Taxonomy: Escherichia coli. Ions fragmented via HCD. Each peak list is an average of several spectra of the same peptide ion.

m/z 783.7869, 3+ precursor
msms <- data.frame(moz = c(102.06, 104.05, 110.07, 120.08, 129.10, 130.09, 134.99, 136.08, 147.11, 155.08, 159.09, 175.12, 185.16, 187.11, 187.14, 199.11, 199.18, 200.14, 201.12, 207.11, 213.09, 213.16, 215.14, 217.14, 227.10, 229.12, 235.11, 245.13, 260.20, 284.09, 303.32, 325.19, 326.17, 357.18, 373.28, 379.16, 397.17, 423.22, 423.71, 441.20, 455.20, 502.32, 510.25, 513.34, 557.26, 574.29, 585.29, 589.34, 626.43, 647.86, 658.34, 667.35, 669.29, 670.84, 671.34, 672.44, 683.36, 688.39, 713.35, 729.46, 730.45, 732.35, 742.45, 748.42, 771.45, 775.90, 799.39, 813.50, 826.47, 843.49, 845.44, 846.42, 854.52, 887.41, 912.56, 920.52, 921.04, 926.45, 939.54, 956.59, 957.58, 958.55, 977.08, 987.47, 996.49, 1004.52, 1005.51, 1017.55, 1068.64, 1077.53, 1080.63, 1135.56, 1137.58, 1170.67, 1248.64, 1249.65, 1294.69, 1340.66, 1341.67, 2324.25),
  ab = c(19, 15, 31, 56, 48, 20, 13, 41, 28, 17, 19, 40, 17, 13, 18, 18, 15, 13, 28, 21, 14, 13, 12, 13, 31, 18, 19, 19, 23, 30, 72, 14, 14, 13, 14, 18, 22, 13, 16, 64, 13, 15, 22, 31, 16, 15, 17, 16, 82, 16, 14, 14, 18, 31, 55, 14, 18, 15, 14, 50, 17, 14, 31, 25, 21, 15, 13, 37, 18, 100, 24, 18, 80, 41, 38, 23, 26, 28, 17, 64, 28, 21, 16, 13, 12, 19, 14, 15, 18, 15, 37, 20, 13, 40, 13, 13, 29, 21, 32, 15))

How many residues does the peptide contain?
Length: 22 residues.

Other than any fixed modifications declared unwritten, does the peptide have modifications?
No, none.

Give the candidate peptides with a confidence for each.
KTVLALPMPEVDVLNGGLEILK
Confidence: 99%
Alternatives: none

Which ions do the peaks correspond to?
102.06	immonium E
104.05	immonium M
129.10	y1-H2O
130.09	y1-NH3
147.11	y1
187.14	y3²⁺
260.20	y2
326.17	internal PEV
357.18	internal GGLE
373.28	y3
441.20	internal PEVD
502.32	y4
513.34	b5
626.43	b6
647.86	b12²⁺
669.29	internal PMPEVD
688.39	b13-H2O²⁺
729.46	y7
730.45	y7 iso1
748.42	y14²⁺
826.47	y8-NH3
843.49	y8
854.52	b8
939.54	y9-NH3
956.59	y9
957.58	y9 iso1
1080.63	b10
1170.67	y11
1294.69	b12

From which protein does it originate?
Pimeloyl-[acyl-carrier protein] methyl ester esterase (bioH, P13001), residues 163 to 184.

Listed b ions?
b5, b6, b8, b10 and b12.

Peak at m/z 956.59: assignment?
Assignment for m/z 956.59: y9, i.e. the last 9 residues (LNGGLEILK), charge 1+.